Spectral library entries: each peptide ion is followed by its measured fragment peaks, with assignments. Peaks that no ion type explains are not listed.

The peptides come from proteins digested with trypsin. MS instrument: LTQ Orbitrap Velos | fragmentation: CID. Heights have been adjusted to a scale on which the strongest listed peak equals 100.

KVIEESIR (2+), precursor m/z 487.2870
175.119 ... 14 y1
211.143 ... 11 b2-NH3
228.170 ... 10 b2
288.203 ... 3 y2
323.243 ... 3 b3-H2O
324.229 ... 3 b3-NH3
341.253 ... 6 b3
375.234 ... 10 y3
452.282 ... 3 b4-H2O
478.775 ... 31 prec-NH3^2
504.277 ... 21 y4
599.339 ... 5 b5
633.320 ... 29 y5
746.403 ... 100 y6
799.459 ... 5 b7
828.443 ... 3 y7-NH3
845.472 ... 79 y7
ID confidence: 99%

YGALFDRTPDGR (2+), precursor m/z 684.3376
215.112 ... 2 y2-NH3
232.140 ... 50 y2
292.128 ... 2 b3
351.188 ... 14 y6^2
444.219 ... 3 y4
470.234 ... 5 internal DRTP
527.256 ... 6 y5-H2O
545.267 ... 6 y5
574.291 ... 3 y10^2
667.309 ... 16 b6
675.326 ... 5 prec-H2O^2
701.368 ... 13 y6
799.370 ... 3 y7-NH3
823.407 ... 3 b7
924.459 ... 3 b8
946.436 ... 4 y8-NH3
1118.532 ... 4 b10-H2O
1136.536 ... 100 b10
ID confidence: 99%

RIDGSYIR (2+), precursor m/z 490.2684
175.119 ... 12 y1
242.198 ... 5 a2
270.192 ... 12 b2
288.203 ... 6 y2
368.189 ... 5 b3-NH3
385.219 ... 96 b3
481.757 ... 10 prec-NH3^2
595.320 ... 100 y5
692.335 ... 5 b6
710.344 ... 17 y6
805.420 ... 9 b7
823.437 ... 3 y7
ID confidence: 95%

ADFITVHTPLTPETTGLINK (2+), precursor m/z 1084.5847
530.260 ... 4 b5-H2O
544.343 ... 3 y5
629.327 ... 12 b6-H2O
645.389 ... 4 y6
647.338 ... 5 b6
746.441 ... 8 y7
752.411 ... 13 y14-H2O^2
756.406 ... 4 a7
761.418 ... 6 y14^2
766.391 ... 4 b7-H2O
784.397 ... 24 b7
801.942 ... 4 y15-H2O^2
832.422 ... 4 b16-H2O^2
841.420 ... 7 b16^2
852.474 ... 5 y16-H2O^2
852.968 ... 6 y16-NH3^2
858.444 ... 3 y8-NH3
861.478 ... 6 y16^2
867.437 ... 16 b8-H2O
885.446 ... 69 b8
888.967 ... 4 b17-H2O^2
897.961 ... 3 b17^2
945.516 ... 3 b18-H2O^2
954.521 ... 3 b18^2
955.513 ... 5 y9-NH3
972.538 ... 34 y9
982.548 ... 23 y18-H2O^2
991.551 ... 39 y18^2
1056.567 ... 3 y10-NH3
1057.563 ... 3 y10-NH3 M+1
1058.564 ... 3 y10-NH3 M+2
1073.580 ... 3 y10
1178.622 ... 14 b11-H2O
1196.633 ... 14 b11
1283.720 ... 100 y12
1384.767 ... 35 y13
1422.715 ... 5 b13
1503.817 ... 11 y14-H2O
1504.815 ... 12 y14-NH3
1521.824 ... 42 y14
1606.817 ... 3 b15-H2O
1620.906 ... 4 y15
1794.922 ... 4 b17
1908.006 ... 5 b18
1909.010 ... 6 b18 M+1
ID confidence: 99%

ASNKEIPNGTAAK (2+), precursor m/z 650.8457
383.204 ... 13 b4-H2O
384.185 ... 9 b4-NH3
390.236 ... 6 y4
401.214 ... 23 b4
447.255 ... 12 y5
512.246 ... 37 b5-H2O
514.790 ... 20 y10^2
530.257 ... 40 b5
571.812 ... 38 y11^2
625.330 ... 64 b6-H2O
640.338 ... 12 y7-H2O
641.331 ... 15 y7-NH3
658.351 ... 78 y7
771.435 ... 79 y8
882.468 ... 7 y9-H2O
900.478 ... 100 y9
1028.579 ... 10 y10
1154.570 ... 9 b12
ID confidence: 99%